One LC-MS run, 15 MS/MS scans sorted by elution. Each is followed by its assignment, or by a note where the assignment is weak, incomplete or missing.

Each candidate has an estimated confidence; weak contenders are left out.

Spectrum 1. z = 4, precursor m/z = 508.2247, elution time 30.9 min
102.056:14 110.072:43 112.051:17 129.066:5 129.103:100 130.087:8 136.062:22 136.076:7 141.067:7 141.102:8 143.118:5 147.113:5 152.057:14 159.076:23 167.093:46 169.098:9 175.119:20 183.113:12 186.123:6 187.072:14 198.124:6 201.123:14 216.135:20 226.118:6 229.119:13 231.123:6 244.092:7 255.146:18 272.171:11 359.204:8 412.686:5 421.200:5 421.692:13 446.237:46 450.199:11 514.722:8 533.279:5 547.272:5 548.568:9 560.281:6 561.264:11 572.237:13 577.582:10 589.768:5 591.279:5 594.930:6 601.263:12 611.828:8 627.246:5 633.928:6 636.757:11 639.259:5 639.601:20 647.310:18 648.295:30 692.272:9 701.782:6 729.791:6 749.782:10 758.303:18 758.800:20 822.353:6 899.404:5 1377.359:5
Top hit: none found

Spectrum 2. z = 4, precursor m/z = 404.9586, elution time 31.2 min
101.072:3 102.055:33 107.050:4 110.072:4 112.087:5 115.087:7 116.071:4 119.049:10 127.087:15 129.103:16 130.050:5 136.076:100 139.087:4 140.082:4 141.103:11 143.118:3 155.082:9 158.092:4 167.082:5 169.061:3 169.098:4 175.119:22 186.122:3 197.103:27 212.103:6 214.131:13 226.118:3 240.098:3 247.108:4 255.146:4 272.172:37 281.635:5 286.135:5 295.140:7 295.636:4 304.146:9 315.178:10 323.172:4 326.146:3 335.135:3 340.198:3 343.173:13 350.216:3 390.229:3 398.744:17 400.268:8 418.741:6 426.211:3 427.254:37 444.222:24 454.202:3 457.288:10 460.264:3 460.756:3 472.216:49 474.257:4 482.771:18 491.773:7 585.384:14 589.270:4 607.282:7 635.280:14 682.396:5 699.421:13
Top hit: GREEYEGPNKK[Carbamidomethyl]PR
Est. probability: 40%
Runners-up: GREEYEGPNK[Carbamidomethyl]KPR, probability 35%
Ions assigned, assuming the first: immonium E 102.06, immonium R-NH3 112.09, int(GP-CO) 127.09, immonium Y 136.08, int(GP) 155.08, y1-NH3 158.09, y1 175.12, b2-NH3 197.10, int(PN) 212.10, b2 214.13, y2-NH3 255.15, y2 272.17, a3 315.18, b3-NH3 326.15, int(PNK) 340.20, b3 343.17, y5^2+ 350.22, y6-NH3^2+ 390.23, y6^2+ 398.74, y7-NH3^2+ 418.74, y7^2+ 427.25, a4 444.22, b4-H2O 454.20, y3 457.29, b4 472.22, y8-H2O^2+ 482.77, y8^2+ 491.77, y4 585.38, a5 607.28, b5 635.28, y5-NH3 682.40, y5 699.42

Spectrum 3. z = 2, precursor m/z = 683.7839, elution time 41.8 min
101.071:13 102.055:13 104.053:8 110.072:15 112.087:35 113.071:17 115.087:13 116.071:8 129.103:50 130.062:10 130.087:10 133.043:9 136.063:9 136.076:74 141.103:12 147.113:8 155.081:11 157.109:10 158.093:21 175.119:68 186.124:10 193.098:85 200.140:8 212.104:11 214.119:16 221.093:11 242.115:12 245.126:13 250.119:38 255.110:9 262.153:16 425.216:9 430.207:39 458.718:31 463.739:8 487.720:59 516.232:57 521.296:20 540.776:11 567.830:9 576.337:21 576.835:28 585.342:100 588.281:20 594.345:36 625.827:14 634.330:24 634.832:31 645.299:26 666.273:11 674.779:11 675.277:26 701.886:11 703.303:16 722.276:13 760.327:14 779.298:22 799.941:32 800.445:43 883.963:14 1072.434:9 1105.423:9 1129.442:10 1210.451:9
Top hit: [Carbamidomethyl]-GYDDRDYYSR
Est. probability: 30%
Runners-up: GYDD[Carbamidomethyl]RDYYSR, probability 15%; GYD[Carbamidomethyl]DRDYYSR, probability 15%; GYDDRD[Carbamidomethyl]YYSR, probability 15%
Ions assigned, assuming the first: immonium R-NH3 112.09, immonium Y 136.08, y1-H2O 157.11, y1-NH3 158.09, y1 175.12, y2-NH3 245.13, a2 250.12, y2 262.15, y3 425.22, y6^2+ 430.21, y7^2+ 487.72, y4 588.28, precursor-H2O^2+ 674.78, precursor-NH3^2+ 675.28, y5 703.30, b6 779.30, y8-NH3 1072.43, b8 1105.42

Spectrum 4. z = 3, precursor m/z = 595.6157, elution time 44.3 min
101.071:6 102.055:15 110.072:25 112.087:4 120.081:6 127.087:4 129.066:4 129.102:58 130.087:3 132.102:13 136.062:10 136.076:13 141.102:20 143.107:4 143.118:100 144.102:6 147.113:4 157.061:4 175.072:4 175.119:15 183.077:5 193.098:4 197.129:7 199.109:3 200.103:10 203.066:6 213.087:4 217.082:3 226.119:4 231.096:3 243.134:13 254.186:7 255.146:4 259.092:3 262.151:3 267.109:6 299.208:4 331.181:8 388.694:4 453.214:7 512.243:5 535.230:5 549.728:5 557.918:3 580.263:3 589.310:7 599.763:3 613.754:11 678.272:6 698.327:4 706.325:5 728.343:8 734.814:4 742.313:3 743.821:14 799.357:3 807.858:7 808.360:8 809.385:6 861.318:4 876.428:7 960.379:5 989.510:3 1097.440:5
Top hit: [Carbamidomethyl]-LKSDEDEERVHEEL
Est. probability: 35%
Ions assigned: immonium E 102.06, immonium H 110.07, immonium R-NH3 112.09, y1 132.10, b2-H2O^2+ 141.10, a1 143.12, y2-H2O 243.13, b2 299.21, y8-NH3^2+ 512.24, b9^2+ 580.26, b11^2+ 698.33, y12-H2O^2+ 734.81, y12^2+ 743.82, y13-NH3^2+ 799.36, y13^2+ 807.86, y13^2+ iso1 808.36

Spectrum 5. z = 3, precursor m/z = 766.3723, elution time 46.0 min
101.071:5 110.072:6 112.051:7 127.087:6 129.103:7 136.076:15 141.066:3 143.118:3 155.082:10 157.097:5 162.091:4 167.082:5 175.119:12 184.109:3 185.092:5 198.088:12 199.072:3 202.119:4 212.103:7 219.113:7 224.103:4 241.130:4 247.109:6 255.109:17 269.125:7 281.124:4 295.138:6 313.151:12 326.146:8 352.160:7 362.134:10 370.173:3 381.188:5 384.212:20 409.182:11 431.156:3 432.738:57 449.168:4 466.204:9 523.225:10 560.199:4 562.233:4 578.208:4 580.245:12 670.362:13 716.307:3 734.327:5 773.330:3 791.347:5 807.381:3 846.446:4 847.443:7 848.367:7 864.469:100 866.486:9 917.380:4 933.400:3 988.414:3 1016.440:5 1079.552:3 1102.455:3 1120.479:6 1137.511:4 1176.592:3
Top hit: TLWIWEC[Carbamidomethyl]GITAKGC[Carbamidomethyl]GDLC[Carbamidomethyl]R with an M+1 precursor
Est. probability: 45%
Runners-up: KYEM[Oxidation]FAQTLQQSRGFGSFR, probability 15%
Ions assigned, assuming the first: y1 175.12, y13^2+ 734.33, y10-NH3 1120.48, y10 1137.51

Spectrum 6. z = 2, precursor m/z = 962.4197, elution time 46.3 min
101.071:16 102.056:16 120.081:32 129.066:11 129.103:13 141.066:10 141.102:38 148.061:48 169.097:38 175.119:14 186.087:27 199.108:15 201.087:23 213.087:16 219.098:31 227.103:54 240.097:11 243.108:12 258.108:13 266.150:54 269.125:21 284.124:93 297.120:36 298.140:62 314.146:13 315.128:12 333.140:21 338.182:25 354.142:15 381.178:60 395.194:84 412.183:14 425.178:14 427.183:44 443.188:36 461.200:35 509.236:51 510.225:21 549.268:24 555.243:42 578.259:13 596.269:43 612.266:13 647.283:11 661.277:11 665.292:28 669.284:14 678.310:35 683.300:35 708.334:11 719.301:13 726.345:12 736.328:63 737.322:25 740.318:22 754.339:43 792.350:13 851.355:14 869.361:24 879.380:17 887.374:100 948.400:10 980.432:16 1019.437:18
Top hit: [Delta:H(2)C(2)]-AADPPAENSSAPEAEQGGAE
Est. probability: 90%
Matched intensity: 66%
Source protein: Y-box-binding protein 1 (YBX1, P67809)
Ions assigned: immonium Q 101.07, immonium E 102.06, a2 141.10, y1 148.06, b2 169.10, int(GGA) 186.09, y2-H2O 201.09, y2 219.10, int(QGG) 243.11, y3-H2O 258.11, int(PPA) 266.15, b3 284.12, int(PAE) 298.14, int(QGGA) 314.15, y4-H2O 315.13, y4 333.14, b4 381.18, int(PPAE) 395.19, int(PAEN) 412.18, int(PEAE) 427.18, y5-H2O 443.19, y5 461.20, int(PPAEN) 509.24, b6 549.27, int(PEAEQ) 555.24, int(PPAENS) 596.27, int(PEAEQG) 612.27, y7 661.28, b7 678.31, b8 792.35, y9-H2O 869.36, b9 879.38, y9 887.37, b10-H2O 948.40, b11-H2O 1019.44

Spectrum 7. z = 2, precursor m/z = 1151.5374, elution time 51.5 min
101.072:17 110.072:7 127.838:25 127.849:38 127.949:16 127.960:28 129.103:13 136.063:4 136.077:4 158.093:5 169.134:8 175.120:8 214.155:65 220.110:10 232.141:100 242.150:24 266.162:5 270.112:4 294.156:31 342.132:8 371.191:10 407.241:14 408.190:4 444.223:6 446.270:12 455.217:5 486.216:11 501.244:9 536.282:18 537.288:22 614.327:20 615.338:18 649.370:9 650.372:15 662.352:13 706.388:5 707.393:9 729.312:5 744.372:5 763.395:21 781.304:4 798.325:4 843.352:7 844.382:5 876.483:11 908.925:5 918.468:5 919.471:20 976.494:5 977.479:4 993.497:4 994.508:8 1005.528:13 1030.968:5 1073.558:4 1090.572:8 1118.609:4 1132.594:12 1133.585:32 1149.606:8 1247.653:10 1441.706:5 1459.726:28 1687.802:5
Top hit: [Carbamidomethyl]-AIEDEGGNPDEIEITSEGNKK
Est. probability: 70%
Ions assigned: a1 101.07, y1-H2O 129.10, a2 214.16, b2 242.15, int(PDE) 342.13, b3 371.19, y4 446.27, int(PDEI) 455.22, b4 486.22, y6 662.35, b7 729.31, y7 763.40, b8 843.35, y8 876.48, y17^2+ 908.93, y9 1005.53, y19^2+ 1030.97, y10 1118.61, y11 1247.65, y13-H2O 1441.71, y13 1459.73, y16 1687.80

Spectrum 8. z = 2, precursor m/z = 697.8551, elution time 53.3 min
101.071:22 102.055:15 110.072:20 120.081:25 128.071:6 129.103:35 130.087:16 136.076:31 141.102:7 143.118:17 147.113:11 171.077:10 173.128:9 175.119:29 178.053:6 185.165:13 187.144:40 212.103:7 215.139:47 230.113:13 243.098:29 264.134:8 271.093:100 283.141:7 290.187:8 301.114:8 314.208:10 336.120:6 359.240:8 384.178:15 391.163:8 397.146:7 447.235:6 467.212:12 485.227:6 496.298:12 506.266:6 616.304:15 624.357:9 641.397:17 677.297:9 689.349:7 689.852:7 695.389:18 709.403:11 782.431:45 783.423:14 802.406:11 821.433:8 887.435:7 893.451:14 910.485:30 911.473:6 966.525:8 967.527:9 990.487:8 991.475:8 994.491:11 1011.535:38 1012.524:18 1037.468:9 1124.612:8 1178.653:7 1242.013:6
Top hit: [Delta:H(2)C(2)]-EDITQSAQHALR
Est. probability: 85%
Matched intensity: 57%
Source protein: Interleukin enhancer-binding factor 3 (ILF3, Q12906)
Ions assigned: immonium Q 101.07, immonium E 102.06, immonium H 110.07, a1 128.07, y1 175.12, int(IT-CO) 187.14, int(TQ-H2O) 212.10, int(IT) 215.14, int(TQ) 230.11, a2 243.10, b2 271.09, y3 359.24, b3 384.18, y8-NH3^2+ 447.24, b4-H2O 467.21, b4 485.23, y4 496.30, y9^2+ 506.27, y5 624.36, precursor-NH3^2+ 689.35, precursor-NH3^2+ iso1 689.85, y6 695.39, y7 782.43, y8-NH3 893.45, y8 910.49, y9 1011.54, y10 1124.61

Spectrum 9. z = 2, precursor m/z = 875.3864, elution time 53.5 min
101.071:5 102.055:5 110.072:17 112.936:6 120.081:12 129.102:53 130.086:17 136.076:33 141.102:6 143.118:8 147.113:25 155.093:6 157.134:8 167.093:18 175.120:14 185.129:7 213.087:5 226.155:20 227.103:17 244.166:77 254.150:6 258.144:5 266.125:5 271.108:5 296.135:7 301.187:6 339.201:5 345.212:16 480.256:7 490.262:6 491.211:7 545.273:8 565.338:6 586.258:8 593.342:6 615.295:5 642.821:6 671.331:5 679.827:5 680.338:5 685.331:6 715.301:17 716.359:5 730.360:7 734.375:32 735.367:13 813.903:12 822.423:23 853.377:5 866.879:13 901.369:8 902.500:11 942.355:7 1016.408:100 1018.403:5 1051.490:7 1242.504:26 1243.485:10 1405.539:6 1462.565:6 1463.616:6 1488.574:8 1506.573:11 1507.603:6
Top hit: [Carbamidomethyl]-NREEEWDPEYTPK
Est. probability: 60%
Runners-up: NRE[Carbamidomethyl]EEWDPEYTPK, probability 5%; NREE[Carbamidomethyl]EWDPEYTPK, probability 5%
Ions assigned, assuming the first: immonium E 102.06, y1-H2O 129.10, y1-NH3 130.09, immonium Y 136.08, y1 147.11, int(DP) 213.09, y2-H2O 226.16, int(PE) 227.10, y2 244.17, y3 345.21, y4-H2O 490.26, int(PEYT) 491.21, b4 586.26, b5 715.30, y6-H2O 716.36, y6 734.38, precursor-NH3^2+ 866.88, b7 1016.41, b9 1242.50

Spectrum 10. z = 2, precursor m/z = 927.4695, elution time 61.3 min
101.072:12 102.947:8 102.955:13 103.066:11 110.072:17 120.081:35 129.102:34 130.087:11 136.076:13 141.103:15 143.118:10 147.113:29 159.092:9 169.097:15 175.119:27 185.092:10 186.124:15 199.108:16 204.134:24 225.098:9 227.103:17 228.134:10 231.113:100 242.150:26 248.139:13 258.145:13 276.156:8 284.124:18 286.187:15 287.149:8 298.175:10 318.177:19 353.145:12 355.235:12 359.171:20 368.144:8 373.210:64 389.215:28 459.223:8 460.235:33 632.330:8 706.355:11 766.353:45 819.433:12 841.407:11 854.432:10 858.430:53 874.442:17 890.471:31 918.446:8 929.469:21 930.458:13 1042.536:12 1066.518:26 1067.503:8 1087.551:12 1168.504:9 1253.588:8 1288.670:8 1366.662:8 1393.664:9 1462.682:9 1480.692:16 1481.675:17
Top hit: FRSPYDGNETLLSPEK with an M+1 precursor
Est. probability: 90%
Molecular formula: C82H125N21O28
Matched intensity: 31%
Source protein: Queuine tRNA-ribosyltransferase catalytic subunit 1 (QTRT1, Q9BXR0)
Ions assigned: immonium F 120.08, y1-H2O 129.10, y1-NH3 130.09, immonium Y 136.08, y1 147.11, y2-H2O 258.15, y2 276.16, b2-NH3 287.15, int(LSP) 298.18, y3 373.21, y4 460.24, b6 766.35, precursor-NH3^2+ 918.45, y10 1087.55, b12 1393.66, y13 1462.68, b13 1480.69

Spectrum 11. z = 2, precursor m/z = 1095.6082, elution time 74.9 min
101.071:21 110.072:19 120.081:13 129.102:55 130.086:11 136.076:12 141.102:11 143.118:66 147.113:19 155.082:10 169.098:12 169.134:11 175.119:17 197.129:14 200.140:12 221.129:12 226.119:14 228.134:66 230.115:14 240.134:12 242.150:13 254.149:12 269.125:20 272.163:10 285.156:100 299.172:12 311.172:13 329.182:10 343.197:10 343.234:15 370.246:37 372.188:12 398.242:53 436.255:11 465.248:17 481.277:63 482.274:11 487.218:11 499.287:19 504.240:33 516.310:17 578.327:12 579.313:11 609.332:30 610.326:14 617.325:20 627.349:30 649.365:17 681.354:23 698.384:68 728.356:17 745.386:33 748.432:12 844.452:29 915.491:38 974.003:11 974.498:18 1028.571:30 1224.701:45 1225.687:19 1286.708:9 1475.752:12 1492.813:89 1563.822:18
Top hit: [Carbamidomethyl]-LGGLTQAPGNPVLAVQINQDK
Est. probability: 75%
Ions assigned: immonium Q 101.07, y1-H2O 129.10, y1-NH3 130.09, int(AP-CO) 141.10, a1 143.12, y1 147.11, int(PG) 155.08, int(AP) 169.10, int(PV-CO) 169.13, int(PV) 197.13, a2 200.14, int(APG) 226.12, b2 228.13, int(TQ) 230.12, int(QI) 242.15, int(GLT-H2O) 254.15, int(PGN) 269.13, int(GLT) 272.16, b3 285.16, int(AVQ) 299.17, int(NPV) 311.17, int(GGLT) 329.18, int(LTQ) 343.20, a4 370.25, y3-H2O 372.19, b4 398.24, int(PGNPV) 465.25, b5-H2O 481.28, y4-NH3 487.22, b5 499.29, y4 504.24, int(PGNPVL) 578.33, b6-H2O 609.33, b6-NH3 610.33, y5 617.33, b6 627.35, b7-NH3 681.35, b7 698.38, y6-NH3 728.36, y6 745.39, y7 844.45, y8 915.49, y9 1028.57, y11 1224.70, y14 1492.81

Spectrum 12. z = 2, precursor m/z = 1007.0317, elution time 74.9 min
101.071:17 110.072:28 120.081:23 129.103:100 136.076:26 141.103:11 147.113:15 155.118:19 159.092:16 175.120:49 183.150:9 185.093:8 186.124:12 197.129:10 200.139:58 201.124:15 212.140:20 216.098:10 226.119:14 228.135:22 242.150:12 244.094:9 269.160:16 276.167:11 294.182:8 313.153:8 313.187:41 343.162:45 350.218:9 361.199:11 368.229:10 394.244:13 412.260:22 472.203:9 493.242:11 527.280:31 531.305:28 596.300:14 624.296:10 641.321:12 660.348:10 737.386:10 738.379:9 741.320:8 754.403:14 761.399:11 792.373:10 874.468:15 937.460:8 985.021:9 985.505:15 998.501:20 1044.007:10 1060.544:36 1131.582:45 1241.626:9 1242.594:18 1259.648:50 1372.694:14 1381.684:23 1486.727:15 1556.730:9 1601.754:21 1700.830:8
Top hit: [Delta:H(2)C(2)]-TGKVDNIQAGELTEGIWR
Est. probability: 90%
Matched intensity: 54%
Source protein: FACT complex subunit SSRP1 (SSRP1, Q08945)
Ions assigned: immonium Q 101.07, immonium W 159.09, y1 175.12, b2 185.09, int(GK) 186.12, int(NI-CO) 200.14, int(NI) 228.14, int(IQ) 242.15, b3 313.19, int(DNI) 343.16, y2 361.20, b4-H2O 394.24, b4 412.26, b5 527.28, y4 531.31, b6-NH3 624.30, b6 641.32, y5 660.35, b7-NH3 737.39, b7 754.40, y6 761.40, y7 874.47, y8-H2O 985.51, precursor-NH3^2+ 998.50, y9 1060.54, y10 1131.58, y11-H2O 1241.63, y11-NH3 1242.59, y11 1259.65

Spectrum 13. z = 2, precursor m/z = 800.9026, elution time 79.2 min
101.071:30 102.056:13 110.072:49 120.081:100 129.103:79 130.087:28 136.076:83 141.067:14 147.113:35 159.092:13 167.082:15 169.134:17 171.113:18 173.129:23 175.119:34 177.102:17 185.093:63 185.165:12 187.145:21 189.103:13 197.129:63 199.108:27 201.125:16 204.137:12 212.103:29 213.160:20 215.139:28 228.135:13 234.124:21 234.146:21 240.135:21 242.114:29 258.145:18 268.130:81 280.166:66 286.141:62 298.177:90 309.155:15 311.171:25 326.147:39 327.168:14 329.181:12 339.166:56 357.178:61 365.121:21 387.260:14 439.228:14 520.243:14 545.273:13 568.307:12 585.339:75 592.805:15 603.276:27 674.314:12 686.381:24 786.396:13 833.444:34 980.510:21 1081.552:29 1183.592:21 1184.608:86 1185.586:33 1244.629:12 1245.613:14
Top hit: [Delta:H(2)C(2)]-TGTAYTFFTPNNIK
Est. probability: 90%
Matched intensity: 54%
Source protein: Probable ATP-dependent RNA helicase DDX5 (DDX5, P17844)
Ions assigned: immonium F 120.08, y1-H2O 129.10, y1-NH3 130.09, immonium Y 136.08, y1 147.11, b2-H2O 167.08, int(TP-CO) 171.11, b2 185.09, int(TP) 199.11, int(PN) 212.10, int(NI) 228.14, a3 258.15, b3-H2O 268.13, b3 286.14, int(PNN) 326.15, a4 329.18, b4-H2O 339.17, b4 357.18, int(PNNI) 439.23, b5 520.24, y5-NH3 568.31, y5 585.34, b6-H2O 603.28, y6 686.38, y7 833.44, y8 980.51, y9 1081.55, y10 1244.63

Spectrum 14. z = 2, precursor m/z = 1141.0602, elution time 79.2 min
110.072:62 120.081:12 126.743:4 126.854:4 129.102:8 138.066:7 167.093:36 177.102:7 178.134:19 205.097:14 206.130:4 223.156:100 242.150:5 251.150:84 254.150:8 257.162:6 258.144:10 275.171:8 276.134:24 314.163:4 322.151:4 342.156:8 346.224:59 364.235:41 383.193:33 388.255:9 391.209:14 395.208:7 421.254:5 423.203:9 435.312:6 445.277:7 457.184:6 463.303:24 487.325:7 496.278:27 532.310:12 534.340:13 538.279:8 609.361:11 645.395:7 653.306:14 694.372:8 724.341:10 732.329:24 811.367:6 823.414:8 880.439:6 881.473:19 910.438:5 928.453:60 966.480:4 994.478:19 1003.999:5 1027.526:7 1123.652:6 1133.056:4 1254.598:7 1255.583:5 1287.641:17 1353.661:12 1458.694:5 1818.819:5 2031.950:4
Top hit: HIIVAC[Carbamidomethyl]EGNPYVPVH[Carbamidomethyl]FDASV
Est. probability: 60%
Runners-up: HIIVAC[Carbamidomethyl]EGNPYVPVHFD[Carbamidomethyl]ASV, probability 10%
Ions assigned, assuming the first: immonium H 110.07, immonium F 120.08, a2 223.16, b2 251.15, y3-H2O 258.14, int(H[Carbamidomethyl]F-CO) 314.16, int(H[Carbamidomethyl]F) 342.16, b3-H2O 346.22, b3 364.24, int(PVH[Carbamidomethyl]) 391.21, a4 435.31, int(H[Carbamidomethyl]FD) 457.18, b4 463.30, b5 534.34, int(PVH[Carbamidomethyl]F) 538.28, int(PVH[Carbamidomethyl]FD) 653.31, b6 694.37, int(PVH[Carbamidomethyl]FDA) 724.34, y6 732.33, b7 823.41, b8 880.44, y8-H2O 910.44, y8 928.45, a9 966.48, b9 994.48, y9 1027.53, b11 1254.60, y11 1287.64, b12 1353.66, y13 1458.69, y16 1818.82

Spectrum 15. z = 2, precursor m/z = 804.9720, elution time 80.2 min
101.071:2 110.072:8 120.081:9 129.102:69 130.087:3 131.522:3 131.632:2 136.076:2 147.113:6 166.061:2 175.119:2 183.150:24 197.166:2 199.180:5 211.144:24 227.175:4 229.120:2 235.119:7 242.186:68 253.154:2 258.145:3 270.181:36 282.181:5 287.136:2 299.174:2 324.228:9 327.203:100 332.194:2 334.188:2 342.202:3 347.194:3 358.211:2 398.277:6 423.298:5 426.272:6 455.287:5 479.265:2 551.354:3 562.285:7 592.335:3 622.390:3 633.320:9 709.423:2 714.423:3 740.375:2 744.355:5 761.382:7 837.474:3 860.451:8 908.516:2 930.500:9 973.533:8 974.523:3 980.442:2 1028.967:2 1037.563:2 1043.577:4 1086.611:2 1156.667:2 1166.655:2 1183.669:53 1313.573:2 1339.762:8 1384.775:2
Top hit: [Carbamidomethyl]-VLGVPIIVQASQAEK
Est. probability: 70%
Ions assigned: immonium Q 101.07, a1 129.10, y1-NH3 130.09, y1 147.11, int(PI-CO) 183.15, int(II-CO) 199.18, int(PI) 211.14, int(II) 227.18, a2 242.19, y2-H2O 258.15, b2 270.18, int(QAS) 287.14, int(VQA) 299.17, int(PII) 324.23, b3 327.20, y3 347.19, a4 398.28, int(VPII) 423.30, b4 426.27, int(PIIVQ) 551.35, y5 562.29, y11^2+ 592.34, int(PIIVQA) 622.39, y6 633.32, y7-NH3 744.36, y7 761.38, y8 860.45, y9 973.53, y10 1086.61, y11-NH3 1166.66, y11 1183.67, y13 1339.76

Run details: Organisms in this study: Escherichia coli and Homo sapiens. The study presents Orthogonal Organic Phase Separation (OOPS), a method that enriches RNA-binding proteins from the interface of an acid guanidinium-phenol-chloroform extraction, for proteomics. It is applied to human cell lines and E. coli, including UV-crosslinked versus non-crosslinked samples and a cell-cycle arrest model. Sample conditions: strain: HEK-293; material: cells; method: Q Exactive, data-dependent HCD, unlabeled. Enzyme: trypsin. MS2 fragmentation method: HCD.